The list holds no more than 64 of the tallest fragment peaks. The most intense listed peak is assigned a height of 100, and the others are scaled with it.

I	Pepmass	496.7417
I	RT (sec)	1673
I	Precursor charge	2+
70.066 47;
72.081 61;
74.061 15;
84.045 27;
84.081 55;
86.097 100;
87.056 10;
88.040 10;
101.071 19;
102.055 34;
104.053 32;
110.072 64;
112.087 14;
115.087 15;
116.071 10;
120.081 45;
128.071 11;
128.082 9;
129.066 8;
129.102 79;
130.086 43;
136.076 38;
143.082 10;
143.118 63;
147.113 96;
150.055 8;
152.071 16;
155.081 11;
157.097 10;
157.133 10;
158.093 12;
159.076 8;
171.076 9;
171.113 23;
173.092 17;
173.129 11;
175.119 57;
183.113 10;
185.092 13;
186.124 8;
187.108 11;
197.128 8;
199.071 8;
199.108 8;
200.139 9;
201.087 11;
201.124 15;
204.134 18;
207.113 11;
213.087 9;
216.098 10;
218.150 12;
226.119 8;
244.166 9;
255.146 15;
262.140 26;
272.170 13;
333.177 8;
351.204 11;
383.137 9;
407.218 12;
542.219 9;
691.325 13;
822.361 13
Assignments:
147.11: y1 +K
218.15: y2 +A
691.33: y6
822.36: y7 +M
171.11: b2 +GI
129.10: y1-H2O
130.09: y1-NH3
200.14: y2-H2O
201.12: y2-NH3
143.12: a2
84.05: immonium E-H2O
84.08: immonium K-NH3
86.10: immonium L/I
101.07: immonium Q
102.06: immonium E
104.05: immonium M
Likeliest peptide: GIMSQEEAK 95%
Modified residues: none | Formula: C40H69N11O16S | Theoretical neutral mass: 991.4644 Da | Error: +4.4 ppm | Matched intensity: 45% | Bonds covered: 4 of 8 | Organism: Caenorhabditis elegans | Measured neutral mass: 991.469 Da

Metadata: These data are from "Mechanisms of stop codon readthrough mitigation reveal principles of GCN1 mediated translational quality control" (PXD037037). The study covers Caenorhabditis elegans and Homo sapiens. The digest was prepared with trypsin. Data were collected with HCD fragmentation on Q Exactive HF.